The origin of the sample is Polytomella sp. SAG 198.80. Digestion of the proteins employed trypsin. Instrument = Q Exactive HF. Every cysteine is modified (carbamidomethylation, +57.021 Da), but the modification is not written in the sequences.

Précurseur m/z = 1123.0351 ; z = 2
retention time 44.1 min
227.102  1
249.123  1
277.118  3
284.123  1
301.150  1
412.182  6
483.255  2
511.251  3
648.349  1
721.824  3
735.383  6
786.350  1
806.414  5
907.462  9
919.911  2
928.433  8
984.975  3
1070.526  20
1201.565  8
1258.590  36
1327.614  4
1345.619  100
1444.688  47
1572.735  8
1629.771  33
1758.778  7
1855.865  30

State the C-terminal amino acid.
R = arginine.

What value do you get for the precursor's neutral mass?
The m/z less the proton mass (1.00728), all multiplied by 2, is 2244.056 Da.

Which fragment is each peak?
| m/z | ion |
|---|---|
| 648.349 | y5 |
| 735.383 | y6 |
| 806.414 | y7 |
| 907.462 | y8 |
| 1070.526 | y9 |
| 1201.565 | y10 |
| 1258.590 | y11 |
| 1345.619 | y12 |
| 1444.688 | y13 |
| 1572.735 | y14 |
| 1629.771 | y15 |
| 1855.865 | y17 |
| 928.433 | y17++ |
| 984.975 | y18++ |
| 277.118 | b2 |
| 1327.614 | y12-H2O |
| 249.123 | a2 |
| 227.102 | internal-PE |
| 284.123 | internal-PEG |
| 412.182 | internal-PEGQ |
| 511.251 | internal-PEGQV |

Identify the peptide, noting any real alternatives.
FELPEGQVSGMYTASCLVTR - high, 99%

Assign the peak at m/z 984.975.
m/z 984.975 is identified as y18++, representing the last 18 residues (LPEGQVSGMYTASCLVTR), charge 2+.

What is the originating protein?
NADH-cytochrome b5 reductase (PPAR00522_LOCUS2090, A0A7S0ULK4, Polytomella parva), residues 64 to 83.

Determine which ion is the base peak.
Ion y12 is the peak at m/z 1345.619: the last 12 residues (SGMYTASCLVTR), charge 1+.